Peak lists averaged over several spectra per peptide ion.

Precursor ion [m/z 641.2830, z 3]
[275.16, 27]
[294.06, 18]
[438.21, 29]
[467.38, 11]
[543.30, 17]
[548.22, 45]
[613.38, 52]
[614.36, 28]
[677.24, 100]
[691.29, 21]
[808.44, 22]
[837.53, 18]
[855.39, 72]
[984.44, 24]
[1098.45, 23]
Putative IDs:
1. RDEM(ox)EFDGADLNTHGAK 0.90
Mods: oxidation on M4 | Matched intensity: 53%
Identified fragments: 677.24 = b5, 855.39 = y8, 548.22 = b4, 275.16 = y3, 1098.45 = y11

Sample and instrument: The sample under study is from Zea mays. Fragmentation method: HCD. Expect fragment mass errors of up to 0.5 m/z.